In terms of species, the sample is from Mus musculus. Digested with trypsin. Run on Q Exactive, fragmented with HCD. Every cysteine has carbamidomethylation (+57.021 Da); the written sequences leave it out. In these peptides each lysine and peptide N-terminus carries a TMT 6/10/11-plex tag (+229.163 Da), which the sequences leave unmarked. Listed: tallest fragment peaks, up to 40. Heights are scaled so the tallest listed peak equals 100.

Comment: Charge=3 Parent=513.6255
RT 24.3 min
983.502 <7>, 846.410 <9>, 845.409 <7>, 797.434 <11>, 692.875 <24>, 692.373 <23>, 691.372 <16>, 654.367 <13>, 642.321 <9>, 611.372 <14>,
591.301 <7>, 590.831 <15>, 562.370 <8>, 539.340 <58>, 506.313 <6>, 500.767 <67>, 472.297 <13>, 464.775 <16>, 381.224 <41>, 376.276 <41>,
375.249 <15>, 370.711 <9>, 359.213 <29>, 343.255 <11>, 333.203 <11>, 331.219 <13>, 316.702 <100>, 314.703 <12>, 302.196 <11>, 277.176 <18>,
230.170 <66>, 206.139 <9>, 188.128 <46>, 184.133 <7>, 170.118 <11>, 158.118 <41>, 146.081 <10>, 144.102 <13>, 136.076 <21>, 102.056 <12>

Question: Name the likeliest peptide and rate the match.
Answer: EIREGADYK (confidence 0.99)

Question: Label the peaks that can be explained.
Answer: 102.056 imm E, 136.076 imm Y, 230.170 intact tag, 314.703 b(3)++, 331.219 a(1), 359.213 b(1), 370.711 b(4)-NH3++, 376.276 y(1), 472.297 b(2), 500.767 b(7)++, 539.340 y(2), 590.831 y(8)++, 611.372 b(3)-NH3, 654.367 y(3), 797.434 b(5)-NH3, 983.502 b(7)-NH3